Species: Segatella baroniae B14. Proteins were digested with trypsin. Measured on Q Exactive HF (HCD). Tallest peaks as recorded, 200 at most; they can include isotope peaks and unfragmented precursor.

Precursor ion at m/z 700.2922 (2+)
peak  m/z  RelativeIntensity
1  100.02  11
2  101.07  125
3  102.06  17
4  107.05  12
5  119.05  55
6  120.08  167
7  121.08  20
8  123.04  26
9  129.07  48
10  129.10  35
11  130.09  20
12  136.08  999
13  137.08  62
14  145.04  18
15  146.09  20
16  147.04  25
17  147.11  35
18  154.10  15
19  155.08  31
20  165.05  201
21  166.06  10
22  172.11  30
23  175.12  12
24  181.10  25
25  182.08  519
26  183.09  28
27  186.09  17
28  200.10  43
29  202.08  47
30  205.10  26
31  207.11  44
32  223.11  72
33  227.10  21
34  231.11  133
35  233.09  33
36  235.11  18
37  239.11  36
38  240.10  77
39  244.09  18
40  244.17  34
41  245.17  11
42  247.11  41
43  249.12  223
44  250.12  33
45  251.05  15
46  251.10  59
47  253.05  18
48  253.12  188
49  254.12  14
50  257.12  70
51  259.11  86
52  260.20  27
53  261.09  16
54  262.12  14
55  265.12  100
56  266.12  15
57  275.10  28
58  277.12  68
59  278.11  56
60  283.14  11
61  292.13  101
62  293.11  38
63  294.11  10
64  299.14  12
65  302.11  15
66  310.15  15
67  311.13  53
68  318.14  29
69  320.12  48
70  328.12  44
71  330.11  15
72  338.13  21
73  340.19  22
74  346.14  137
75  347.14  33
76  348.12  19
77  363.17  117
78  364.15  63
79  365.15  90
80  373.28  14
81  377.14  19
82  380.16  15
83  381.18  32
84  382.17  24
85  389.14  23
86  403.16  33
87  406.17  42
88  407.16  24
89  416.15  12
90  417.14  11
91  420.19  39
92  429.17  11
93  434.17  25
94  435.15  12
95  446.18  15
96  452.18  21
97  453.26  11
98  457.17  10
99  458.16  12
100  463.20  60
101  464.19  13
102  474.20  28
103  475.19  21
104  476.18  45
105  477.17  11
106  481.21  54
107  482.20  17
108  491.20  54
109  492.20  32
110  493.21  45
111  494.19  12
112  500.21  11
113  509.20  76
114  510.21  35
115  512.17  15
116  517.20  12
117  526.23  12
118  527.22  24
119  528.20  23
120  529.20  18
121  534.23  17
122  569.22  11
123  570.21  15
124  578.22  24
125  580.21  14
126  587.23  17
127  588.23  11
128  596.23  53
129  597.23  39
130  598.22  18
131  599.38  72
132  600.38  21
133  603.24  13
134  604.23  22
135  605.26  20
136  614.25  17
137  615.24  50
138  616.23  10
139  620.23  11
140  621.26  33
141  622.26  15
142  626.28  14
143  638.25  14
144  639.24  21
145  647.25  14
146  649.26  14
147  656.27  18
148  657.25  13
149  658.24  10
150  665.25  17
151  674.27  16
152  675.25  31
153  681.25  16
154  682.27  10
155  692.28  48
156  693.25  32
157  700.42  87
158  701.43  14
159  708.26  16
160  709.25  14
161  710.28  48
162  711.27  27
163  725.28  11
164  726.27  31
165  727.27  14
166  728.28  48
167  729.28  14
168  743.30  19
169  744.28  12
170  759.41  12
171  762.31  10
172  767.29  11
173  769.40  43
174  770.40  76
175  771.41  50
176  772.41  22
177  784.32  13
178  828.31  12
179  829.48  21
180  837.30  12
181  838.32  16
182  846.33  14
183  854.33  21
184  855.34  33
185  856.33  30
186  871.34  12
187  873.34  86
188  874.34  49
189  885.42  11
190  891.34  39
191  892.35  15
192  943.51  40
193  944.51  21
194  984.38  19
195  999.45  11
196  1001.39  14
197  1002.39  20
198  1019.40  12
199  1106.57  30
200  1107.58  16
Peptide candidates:
1. EFSYSNYQQAY, probability 0.99
PTMs: none; Molecular formula: C64H82N14O22; Monoisotopic mass: 1398.5728 Da; Mass error: -2.1 ppm; Matched intensity: 53%; Bond coverage: 9 of 10; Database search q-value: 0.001; Protein match: Small heat shock protein (hsp20, D8DTJ5); Position in protein: 93-103; Measured neutral mass: 1398.570 Da; Order not shown by the fragments: E1-F2
Marked peaks:
* 182.08 = y(1)
* 253.12 = y(2)
* 381.18 = y(3)
* 277.12 = b(2)
* 364.15 = b(3)
* 527.22 = b(4)
* 614.25 = b(5)
* 728.28 = b(6)
* 891.34 = b(7)
* 1019.40 = b(8)
* 235.11 = y(2)-H2O
* 363.17 = y(3)-H2O
* 259.11 = b(2)-H2O
* 346.14 = b(3)-H2O
* 509.20 = b(4)-H2O
* 596.23 = b(5)-H2O
* 710.28 = b(6)-H2O
* 711.27 = b(6)-NH3
* 873.34 = b(7)-H2O
* 1001.39 = b(8)-H2O
* 1002.39 = b(8)-NH3
* 102.06 = a(1)
* 249.12 = a(2)
* 172.11 = QA-CO internal
* 200.10 = QA internal
* 202.08 = SN internal
* 223.11 = SY-CO internal
* 233.09 = SY-H2O internal
* 251.10 = SY internal
* 257.12 = QQ internal
* 278.11 = NY internal
* 292.13 = YQ internal
* 320.12 = SYS-H2O internal
* 338.13 = SYS internal
* 365.15 = YSN internal
* 406.17 = NYQ internal
* 420.19 = YQQ internal
* 452.18 = SYSN internal
* 493.21 = SNYQ internal
* 528.20 = YSNY internal
* 534.23 = NYQQ internal
* 101.07 = Imm-Q
* 120.08 = Imm-F
* 136.08 = Imm-Y
* 121.08 = Imm-F iso1
* 137.08 = Imm-Y iso1
* 183.09 = y(1) iso1
* 254.12 = y(2) iso1
* 874.34 = b(7)-H2O iso1
* 892.35 = b(7) iso1